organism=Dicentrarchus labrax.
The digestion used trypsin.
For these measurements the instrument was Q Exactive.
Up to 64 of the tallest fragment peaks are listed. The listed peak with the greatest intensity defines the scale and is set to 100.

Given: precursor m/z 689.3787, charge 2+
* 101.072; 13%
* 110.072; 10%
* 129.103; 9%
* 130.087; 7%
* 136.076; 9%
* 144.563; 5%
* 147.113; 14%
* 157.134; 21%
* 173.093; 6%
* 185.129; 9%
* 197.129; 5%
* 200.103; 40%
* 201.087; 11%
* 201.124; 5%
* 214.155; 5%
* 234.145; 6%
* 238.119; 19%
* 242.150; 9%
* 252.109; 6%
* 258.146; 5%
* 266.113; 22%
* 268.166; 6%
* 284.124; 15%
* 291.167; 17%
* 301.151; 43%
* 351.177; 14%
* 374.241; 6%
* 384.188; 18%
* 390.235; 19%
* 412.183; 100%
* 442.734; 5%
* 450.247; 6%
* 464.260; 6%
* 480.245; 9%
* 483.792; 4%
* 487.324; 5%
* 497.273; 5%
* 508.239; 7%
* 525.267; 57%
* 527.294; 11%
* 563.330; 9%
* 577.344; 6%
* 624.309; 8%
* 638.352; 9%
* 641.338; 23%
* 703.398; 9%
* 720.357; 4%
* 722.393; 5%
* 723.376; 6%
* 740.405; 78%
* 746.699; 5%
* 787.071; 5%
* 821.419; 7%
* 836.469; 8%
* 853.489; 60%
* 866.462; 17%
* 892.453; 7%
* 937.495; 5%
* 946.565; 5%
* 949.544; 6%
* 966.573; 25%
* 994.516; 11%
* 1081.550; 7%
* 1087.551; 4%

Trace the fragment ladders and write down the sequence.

Precursor neutral mass is 1376.743 Da (m/z 689.3787, charge state 2+).

y series, reading in from the C-terminus, initial value water plus a proton (19.018):
y1 147.113: +128.095 = K
y2 234.145: +87.032 = S
y3 291.167: +57.022 = G
y4 390.235: +99.068 = V
y5 527.294: +137.059 = H
y6 641.338: +114.044 = N
y7 740.405: +99.067 = V
y8 853.489: +113.084 = L/I
y9 966.573: +113.084 = L/I
The last y ion falls 411.18 short of MH+, which corresponds to residues left unassigned

We read the b series from the N-terminus, starting from a proton (1.007):
b(n) 284.124: +283.117 = perhaps P + W (order unknown)
b(n) 412.183: +128.059 = Q
b(n) 525.267: +113.084 = L/I
b(n) 638.352: +113.085 = L/I

These singly charged ions give only part of the sequence: [283.117]QLLVNHVGSK. L stands for leucine or isoleucine, which have the same mass.

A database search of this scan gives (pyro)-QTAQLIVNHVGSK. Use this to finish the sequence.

283.117 Da is (pyro)-QTA, whose residues add up to 283.117.
The whole peptide comes to 1376.741 Da, against 1376.743 measured.

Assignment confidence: almost certain, 99%
Annotation:
147.113,y1+
234.145,y2+
291.167,y3+
390.235,y4+
527.294,y5+
641.338,y6+
740.405,y7+
853.489,y8+
966.573,y9+
483.792,y9++
284.124,b3+
412.183,b4+
525.267,b5+
638.352,b6+
129.103,y1-H2O+
130.087,y1-NH3+
624.309,y6-NH3+
722.393,y7-H2O+
723.376,y7-NH3+
836.469,y8-NH3+
949.544,y9-NH3+
266.113,b3-H2O+
508.239,b5-NH3+
384.188,a4+
497.273,a5+
173.093,internal-TA
200.103,internal-AQ
214.155,internal-QL-CO
242.150,internal-QL
252.109,internal-NH
301.151,internal-TAQ
351.177,internal-VNH
450.247,internal-VNHV
464.260,internal-IVNH
101.072,imm(Q)
110.072,imm(H)
Likely co-fragmented peptide: ALNSGAYTDLVQK (2+, m/z 690.36): b2+ 185.129, y3+ 374.241, y4+ 487.324, y6+ 703.398, y7+ 866.462, y8+ 937.495, y9+ 994.516, y10+ 1081.550